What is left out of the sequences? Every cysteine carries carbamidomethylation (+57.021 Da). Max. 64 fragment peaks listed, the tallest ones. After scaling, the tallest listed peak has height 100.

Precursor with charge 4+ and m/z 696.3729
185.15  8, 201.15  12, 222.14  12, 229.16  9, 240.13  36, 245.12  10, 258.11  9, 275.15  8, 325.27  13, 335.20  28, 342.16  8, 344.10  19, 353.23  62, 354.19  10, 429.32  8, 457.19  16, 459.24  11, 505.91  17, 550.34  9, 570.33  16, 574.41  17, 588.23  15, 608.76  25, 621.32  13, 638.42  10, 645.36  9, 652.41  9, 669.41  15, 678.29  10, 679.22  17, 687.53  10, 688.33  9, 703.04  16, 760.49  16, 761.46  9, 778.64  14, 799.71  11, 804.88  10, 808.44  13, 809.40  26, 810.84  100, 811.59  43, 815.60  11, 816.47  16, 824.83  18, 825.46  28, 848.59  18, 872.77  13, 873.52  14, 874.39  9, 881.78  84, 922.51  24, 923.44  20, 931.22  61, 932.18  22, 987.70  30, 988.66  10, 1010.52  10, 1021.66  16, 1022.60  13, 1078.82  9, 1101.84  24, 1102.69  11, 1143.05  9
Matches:
- (pyro)-QKLPMDLLVLEDEKHHGAQSAALQK - very high, 99%
PTMs: cyclisation to pyroglutamate on the N-terminus
Formula: C122H200N34O38S
Calculated monoisotopic mass: 2781.4483 Da
Error: +5.1 ppm
Bond coverage: 16 of 24
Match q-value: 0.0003
Matched peaks:
  810.84 y22³⁺
  881.78 y16²⁺
  353.23 b3
  931.22 y17²⁺
  240.13 b2
  987.70 y18²⁺
  335.20 b3-H2O
  809.40 b7
  1101.84 y20²⁺
  922.51 b8
  824.83 y15²⁺
  574.41 y11²⁺
  505.91 y10²⁺
  816.47 y8
  1021.66 b9
  760.49 y14²⁺
  703.04 y13²⁺
  873.52 y9
  325.27 a3
  1022.60 b9+i
  222.14 b2-H2O
  459.24 y4
  678.29 b6-H2O
  1010.52 y10
  354.19 b3+i
  638.42 y12²⁺
  258.11 y2-NH3
  874.39 y9+i
  275.15 y2

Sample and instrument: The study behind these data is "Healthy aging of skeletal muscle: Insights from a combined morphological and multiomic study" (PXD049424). Taxon: Homo sapiens. Sample conditions: material: skeletal muscle biopsy; clinical group: healthy (no neuromuscular disorder); extract: whole tissue protein lysate, tryptic digest. The digest was prepared with trypsin. Mass spectrometer: Orbitrap Fusion Lumos. Fragmentation method: HCD. Expect fragment mass errors of up to 0.5 m/z.